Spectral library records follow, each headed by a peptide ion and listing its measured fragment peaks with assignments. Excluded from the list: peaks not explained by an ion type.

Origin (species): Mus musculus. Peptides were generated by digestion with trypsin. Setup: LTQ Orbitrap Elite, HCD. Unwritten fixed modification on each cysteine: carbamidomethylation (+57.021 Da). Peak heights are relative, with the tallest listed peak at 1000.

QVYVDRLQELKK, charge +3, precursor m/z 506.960
129.102 : 1000 <y1-H2O>
130.086 : 208 <y1-NH3>
136.076 : 670 <Imm-Y>
147.113 : 353 <y1>
200.139 : 282 <a2>
210.124 : 156 <b2-H2O>
228.134 : 67 <b2>
242.187 : 62 <int. LK>
275.208 : 102 <y2>
374.171 : 76 <b3-NH3>
388.292 : 70 <y3>
431.249 : 96 <y10 3+>
457.793 : 99 <y7 2+>
500.956 : 753 <prec-H2O 3+>
501.290 : 765 <prec-H2O 3+ 13C>
515.306 : 508 <y8 2+>
557.287 : 207 <b9-H2O 2+>
564.840 : 542 <y9 2+>
613.830 : 89 <b10-H2O 2+>
637.363 : 51 <y10-H2O 2+>
637.862 : 77 <y10-NH3 2+>
646.371 : 915 <y10 2+>
677.875 : 147 <b11-H2O 2+>
686.883 : 87 <b11 2+>
687.384 : 102 <b11 2+ 13C>
695.904 : 90 <y11 2+>
Match probability: 99%

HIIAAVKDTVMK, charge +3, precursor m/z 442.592
129.102 : 1000 <y1-H2O>
130.086 : 330 <y1-NH3>
147.113 : 501 <y1>
223.155 : 627 <a2>
251.150 : 605 <b2>
278.153 : 337 <y2>
298.140 : 138 <int. DTV-H2O>
316.150 : 107 <int. DTV>
346.223 : 114 <b3-H2O>
352.687 : 108 <y6-NH3 2+>
361.200 : 135 <y6 2+>
364.234 : 174 <b3>
424.752 : 177 <b8 2+>
466.269 : 116 <b9-H2O 2+>
475.275 : 182 <b9 2+>
478.269 : 115 <y4>
481.771 : 126 <y9 2+>
506.308 : 638 <b5>
515.806 : 96 <b10-H2O 2+>
538.313 : 186 <y10 2+>
593.296 : 492 <y5>
605.376 : 348 <b6>
721.390 : 369 <y6>
962.527 : 104 <y9>
Match probability: 99%

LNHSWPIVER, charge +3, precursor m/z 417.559
159.092 : 188 <Imm-W>
175.119 : 435 <y1>
183.150 : 197 <int. PI-CO>
201.124 : 64 <int. VE-CO>
211.144 : 68 <int. PI>
225.099 : 43 <int. HS>
229.119 : 41 <int. VE>
252.109 : 91 <int. NH>
287.136 : 61 <y2-NH3>
304.163 : 134 <y2>
307.188 : 235 <y5 2+>
319.657 : 66 <b5 2+>
359.178 : 51 <b6-H2O 2+>
365.194 : 103 <b3>
368.185 : 141 <b6 2+>
386.205 : 45 <y3-NH3>
403.231 : 1000 <y3>
434.216 : 93 <b4-H2O>
452.226 : 92 <b4>
516.314 : 450 <y4>
525.222 : 57 <int. NHSW>
610.311 : 68 <a5>
613.368 : 401 <y5>
620.296 : 131 <b5-H2O>
638.306 : 162 <b5>
Match probability: 99%

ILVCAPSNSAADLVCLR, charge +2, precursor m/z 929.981
133.043 : 37 <Imm-C(cam)>
175.119 : 102 <y1>
199.180 : 157 <a2>
204.079 : 64 <int. CA-CO>
227.175 : 324 <b2>
232.077 : 60 <int. CA>
260.105 : 70 <int. VC>
326.241 : 86 <b3>
331.146 : 69 <int. VCA>
444.228 : 123 <int. LVCA>
448.231 : 60 <y3>
651.831 : 83 <y12 2+>
660.386 : 190 <y5>
687.347 : 72 <y13 2+>
757.406 : 76 <y6-H2O>
775.409 : 82 <y6>
846.449 : 71 <y7>
917.482 : 75 <y8>
1004.520 : 89 <y9>
1205.599 : 65 <y11>
1285.633 : 86 <y12-NH3>
1302.645 : 1000 <y12>
1373.684 : 207 <y13>
1533.714 : 240 <y14>
1632.784 : 73 <y15>
Match probability: 99%

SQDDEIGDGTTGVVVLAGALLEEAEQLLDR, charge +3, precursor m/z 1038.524
175.119 : 417 <y1>
213.160 : 56 <int. VL>
216.098 : 141 <b2>
242.150 : 173 <int. QL>
243.134 : 59 <int. EI>
290.146 : 711 <y2>
313.188 : 79 <int. LAGA>
331.126 : 97 <b3>
360.105 : 71 <int. DDE>
403.231 : 420 <y3>
446.153 : 81 <b4>
473.189 : 57 <int. DDEI>
516.315 : 336 <y4>
557.186 : 129 <b5-H2O>
575.196 : 271 <b5>
644.374 : 332 <y5>
670.274 : 108 <b6-H2O>
745.302 : 55 <b7>
755.404 : 53 <y6-H2O>
773.417 : 448 <y6>
844.454 : 489 <y7>
860.330 : 138 <b8>
955.487 : 67 <y8-H2O>
973.497 : 619 <y8>
1084.530 : 114 <y9-H2O>
1102.539 : 1000 <y9>
1176.467 : 109 <b12>
1197.613 : 63 <y10-H2O>
1198.601 : 60 <y10-NH3>
1215.624 : 833 <y10>
1257.527 : 120 <b13-H2O>
1275.536 : 272 <b13>
1328.708 : 319 <y11>
1356.599 : 96 <b14-H2O>
1374.603 : 273 <b14>
1399.740 : 122 <y12>
1455.665 : 86 <b15-H2O>
1456.759 : 553 <y13>
1473.675 : 219 <b15>
1527.803 : 251 <y14>
1640.874 : 103 <y15>
Match probability: 99%